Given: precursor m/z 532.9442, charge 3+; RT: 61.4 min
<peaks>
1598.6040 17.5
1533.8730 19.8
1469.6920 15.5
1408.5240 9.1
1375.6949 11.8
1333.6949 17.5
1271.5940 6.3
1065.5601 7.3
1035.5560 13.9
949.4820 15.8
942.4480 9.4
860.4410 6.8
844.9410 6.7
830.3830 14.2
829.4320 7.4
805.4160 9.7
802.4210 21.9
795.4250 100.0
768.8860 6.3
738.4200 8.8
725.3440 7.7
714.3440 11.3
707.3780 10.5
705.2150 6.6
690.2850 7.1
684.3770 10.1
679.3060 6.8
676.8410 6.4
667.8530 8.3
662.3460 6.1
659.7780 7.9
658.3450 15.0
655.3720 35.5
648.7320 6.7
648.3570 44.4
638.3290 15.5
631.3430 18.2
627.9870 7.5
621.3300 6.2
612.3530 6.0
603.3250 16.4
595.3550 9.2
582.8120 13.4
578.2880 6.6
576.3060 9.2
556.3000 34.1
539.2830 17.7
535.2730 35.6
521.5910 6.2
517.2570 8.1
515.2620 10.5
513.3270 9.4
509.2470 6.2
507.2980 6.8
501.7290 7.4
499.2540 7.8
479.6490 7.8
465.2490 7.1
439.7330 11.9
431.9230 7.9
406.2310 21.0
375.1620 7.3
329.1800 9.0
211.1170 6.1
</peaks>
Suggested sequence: AKELNVM[Oxidation]FIETSAK
Match probability: 99%
Mods: oxidation on M7; Chemical formula: C70H117N17O23S; Monoisotopic mass: 1595.8229 Da; Precursor mass error: -7.6 ppm; Matched intensity: 47%; Backbone bonds with an ion: 8 of 13; Protein: Ras-related protein Rab-6A (RAB6A, P20340); Taxon: Homo sapiens; Observed mass: 1595.811 Da; Residues the ladder does not order: A1-E3, T11-K14
Ions assigned: b3 = 329.1800, y4 = 406.2310, y5-H2O = 517.2570, y5 = 535.2730, b5-NH3 = 539.2830, b5 = 556.3000, y10++ = 578.2880, b11-NH3++ = 638.3290, y6 = 648.3570, b6 = 655.3720, b7-CH4SO = 738.4200, y7 = 795.4250, b7 = 802.4210, y8 = 942.4480, b8 = 949.4820, y12-CH4SO = 1333.6949

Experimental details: The sample material stems from Homo sapiens. The sample: material: esophageal biopsy. Digestion of the proteins employed trypsin. Instrument used: timsTOF Pro 2.